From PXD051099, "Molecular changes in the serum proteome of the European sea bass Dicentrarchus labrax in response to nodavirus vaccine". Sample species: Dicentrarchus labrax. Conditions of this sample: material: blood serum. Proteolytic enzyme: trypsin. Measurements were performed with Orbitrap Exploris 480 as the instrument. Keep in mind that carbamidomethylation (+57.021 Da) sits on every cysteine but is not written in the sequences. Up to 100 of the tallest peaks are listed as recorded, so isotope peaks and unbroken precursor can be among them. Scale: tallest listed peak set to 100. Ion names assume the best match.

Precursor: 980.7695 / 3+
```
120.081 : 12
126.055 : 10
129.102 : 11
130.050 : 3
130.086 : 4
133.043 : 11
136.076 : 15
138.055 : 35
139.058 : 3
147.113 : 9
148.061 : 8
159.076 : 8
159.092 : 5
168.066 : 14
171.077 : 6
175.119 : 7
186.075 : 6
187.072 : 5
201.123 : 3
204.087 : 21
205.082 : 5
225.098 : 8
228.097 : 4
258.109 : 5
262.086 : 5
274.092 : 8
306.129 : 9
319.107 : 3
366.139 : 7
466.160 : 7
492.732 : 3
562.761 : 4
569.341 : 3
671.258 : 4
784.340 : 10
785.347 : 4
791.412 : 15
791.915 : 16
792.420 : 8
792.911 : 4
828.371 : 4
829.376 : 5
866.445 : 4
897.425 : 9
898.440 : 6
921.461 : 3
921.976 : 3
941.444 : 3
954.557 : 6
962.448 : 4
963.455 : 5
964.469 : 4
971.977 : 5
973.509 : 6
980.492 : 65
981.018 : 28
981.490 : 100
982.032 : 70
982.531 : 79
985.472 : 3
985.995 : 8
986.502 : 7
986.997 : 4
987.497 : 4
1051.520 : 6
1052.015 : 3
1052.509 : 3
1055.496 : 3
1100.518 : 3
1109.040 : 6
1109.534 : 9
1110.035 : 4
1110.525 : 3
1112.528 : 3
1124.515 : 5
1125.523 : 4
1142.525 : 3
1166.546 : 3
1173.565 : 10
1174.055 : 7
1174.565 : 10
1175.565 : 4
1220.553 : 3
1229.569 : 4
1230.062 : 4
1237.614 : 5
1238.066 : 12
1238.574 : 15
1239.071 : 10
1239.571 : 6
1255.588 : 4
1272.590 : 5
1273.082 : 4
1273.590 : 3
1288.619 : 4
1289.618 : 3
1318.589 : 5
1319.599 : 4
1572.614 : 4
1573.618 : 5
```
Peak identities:
148.061  y1 +E
205.082  y2 +G
306.129  y3 +T
466.160  y4 +C
1572.614  y13
225.098  b2 +HS
671.258  b7
784.340  b8 +L
897.425  b9 +I
492.732  b10^2 +S
1055.496  b11 +A
1142.525  b12 +S
791.412  b16^2
921.461  b18^2 +PY
985.995  b19^2 +Q[Deamidated]
1051.520  b20^2 +M
1238.066  b23^2 +DEE
130.050  y1-18
187.072  y2-18
1124.515  b12-18
562.761  b12-18^2
1237.614  b13-18
1100.518  b21-17^2
319.107  internal CTG
133.043  imm(C(cam))
136.076  imm(Y)
785.347  b8 M+1
791.915  b16^2 M+1
792.420  b16^2 M+2
986.502  b19^2 M+1
986.997  b19^2 M+2
987.497  b19^2 M+3
1052.015  b20^2 M+1
1052.509  b20^2 M+2
1125.523  b12-18 M+1
1238.574  b23^2 M+1
1239.071  b23^2 M+2
1239.571  b23^2 M+3
1573.618  y13 M+1
Peptide: HSNMSGGLISASLLGRPYQ[Deamidated]MDEECTGE
Estimated confidence: probable
Next best: n/a
Mods: deamidation on Q19; Theoretical neutral mass: 2939.2736 Da; Error: +4.5 ppm; Backbone bonds with an ion: 16 of 26; Precursor neutral mass: 2939.287 Da; Residues the ladder does not order: H1-S2, N3-G7, G15-R16, P17-Y18, D21-E23